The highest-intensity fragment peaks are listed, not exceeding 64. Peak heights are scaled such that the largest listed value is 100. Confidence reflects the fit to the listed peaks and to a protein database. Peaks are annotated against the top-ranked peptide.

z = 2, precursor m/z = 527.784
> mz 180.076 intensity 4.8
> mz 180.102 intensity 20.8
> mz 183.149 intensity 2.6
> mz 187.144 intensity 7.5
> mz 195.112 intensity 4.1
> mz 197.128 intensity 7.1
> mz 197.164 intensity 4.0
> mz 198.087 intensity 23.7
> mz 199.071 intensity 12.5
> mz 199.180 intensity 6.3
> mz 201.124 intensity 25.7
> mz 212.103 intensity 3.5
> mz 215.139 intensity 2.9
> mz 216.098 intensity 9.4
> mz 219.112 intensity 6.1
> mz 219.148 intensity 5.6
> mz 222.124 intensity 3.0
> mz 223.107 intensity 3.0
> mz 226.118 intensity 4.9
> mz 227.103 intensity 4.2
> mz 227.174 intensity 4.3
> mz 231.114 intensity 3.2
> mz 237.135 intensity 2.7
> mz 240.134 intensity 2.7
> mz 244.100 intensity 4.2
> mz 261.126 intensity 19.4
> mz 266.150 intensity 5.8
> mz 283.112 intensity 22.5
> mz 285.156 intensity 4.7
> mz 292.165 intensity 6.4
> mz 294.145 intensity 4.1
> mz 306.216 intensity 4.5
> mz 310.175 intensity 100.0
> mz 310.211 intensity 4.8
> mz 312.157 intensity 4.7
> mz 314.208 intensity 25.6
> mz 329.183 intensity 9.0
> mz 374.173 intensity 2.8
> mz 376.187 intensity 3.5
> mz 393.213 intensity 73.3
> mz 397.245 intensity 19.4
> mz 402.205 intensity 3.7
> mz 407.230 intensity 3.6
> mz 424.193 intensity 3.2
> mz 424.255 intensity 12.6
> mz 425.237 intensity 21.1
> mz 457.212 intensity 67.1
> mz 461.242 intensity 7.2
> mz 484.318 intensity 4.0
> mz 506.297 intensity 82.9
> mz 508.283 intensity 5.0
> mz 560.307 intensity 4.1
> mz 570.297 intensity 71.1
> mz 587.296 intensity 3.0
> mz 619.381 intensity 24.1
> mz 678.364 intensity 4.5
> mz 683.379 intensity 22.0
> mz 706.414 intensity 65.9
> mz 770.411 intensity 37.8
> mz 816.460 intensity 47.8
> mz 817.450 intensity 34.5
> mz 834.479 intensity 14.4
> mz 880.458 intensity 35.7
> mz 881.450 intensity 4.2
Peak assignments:
y2	310.175
y3	457.212
y4	570.297
y5	683.379
y6	770.411
b3	285.156
y2-H2O	292.165
y3-CH4SO	393.213
y4-CH4SO	506.297
y5-CH4SO	619.381
y6-CH4SO	706.414
y7-H2O	880.458
y7-NH3	881.450
int SLL	314.208
int QSL	329.183
int LM(ox)Y	424.193
int SLLM(ox)	461.242
Peptide: GVQSLLM(ox)YK
Confidence: 0.99
Other possibilities: n/a
Mods: oxidation on M7 | Formula: C47H79N11O14S | Calculated mass: 1053.5529 Da | Matched intensity: 60% | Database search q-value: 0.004 | Protein match: DENN domain-containing protein 1C (DENND1C, Q8IV53) | Position in protein: 461-469 | Order taken from the database: G1-Q3, Y8-K9

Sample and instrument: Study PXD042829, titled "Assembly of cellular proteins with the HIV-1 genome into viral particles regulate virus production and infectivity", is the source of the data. The sample derives from Homo sapiens. ivRIC and PURA/B IP eluates by SP3, Rev IP by FASP, SupT1 lysates by urea digestion; TCEP/CAA, trypsin; nanoLC C18 (30 or 60 min gradient) on Q Exactive, DDA top10 HCD; MaxQuant LFQ/iBAQ. Recorded for this sample: strain: SupT1; material: Flag immunoprecipitate from cell lysate. The digesting enzyme was trypsin. Measurements were performed with Q Exactive as the instrument. Processing: isotope clusters collapsed and converted to charge 1; other peaks left as measured.